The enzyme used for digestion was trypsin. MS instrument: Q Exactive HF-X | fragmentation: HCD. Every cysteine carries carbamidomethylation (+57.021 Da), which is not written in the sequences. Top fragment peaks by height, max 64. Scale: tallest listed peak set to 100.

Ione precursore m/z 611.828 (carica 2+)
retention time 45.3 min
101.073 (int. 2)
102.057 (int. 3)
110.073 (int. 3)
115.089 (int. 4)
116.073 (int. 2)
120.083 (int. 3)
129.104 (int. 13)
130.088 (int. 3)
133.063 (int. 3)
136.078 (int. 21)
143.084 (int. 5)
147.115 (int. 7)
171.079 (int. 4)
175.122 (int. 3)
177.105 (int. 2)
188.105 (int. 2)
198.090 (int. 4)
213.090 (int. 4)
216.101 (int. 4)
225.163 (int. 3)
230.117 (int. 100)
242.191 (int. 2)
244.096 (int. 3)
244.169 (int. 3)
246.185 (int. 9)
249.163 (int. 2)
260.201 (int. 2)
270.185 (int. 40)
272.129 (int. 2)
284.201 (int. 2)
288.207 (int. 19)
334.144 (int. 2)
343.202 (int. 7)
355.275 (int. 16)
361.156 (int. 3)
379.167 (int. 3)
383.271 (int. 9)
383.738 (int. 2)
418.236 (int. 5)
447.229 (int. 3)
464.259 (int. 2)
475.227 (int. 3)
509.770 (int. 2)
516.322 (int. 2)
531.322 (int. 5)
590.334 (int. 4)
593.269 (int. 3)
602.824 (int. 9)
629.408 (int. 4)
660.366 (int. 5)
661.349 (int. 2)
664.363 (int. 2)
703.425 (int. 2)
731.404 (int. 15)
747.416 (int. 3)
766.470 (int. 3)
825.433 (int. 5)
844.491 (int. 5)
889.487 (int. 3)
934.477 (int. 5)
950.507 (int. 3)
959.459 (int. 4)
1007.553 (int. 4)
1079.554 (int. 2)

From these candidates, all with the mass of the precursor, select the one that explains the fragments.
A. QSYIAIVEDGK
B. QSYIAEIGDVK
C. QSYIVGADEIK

Which one? B, QSYIAEIGDVK.

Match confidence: very strong
Marked peaks: y1+ (147.115); y2+ (246.185); y4+ (418.236); y5+ (531.322); y6+ (660.366); y7+ (731.404); y8+ (844.491); y9+ (1007.553); b2+ (216.101); b3+ (379.167); y1-H2O+ (129.104); y1-NH3+ (130.088); y3-H2O+ (343.202); b2-H2O+ (198.090); b3-H2O+ (361.156); b4-NH3+ (475.227); b9-H2O+ (959.459); a1+ (101.073); a2+ (188.105); precursor-H2O++ (602.824); int GDV (272.129); imm E (102.057); imm Y (136.078)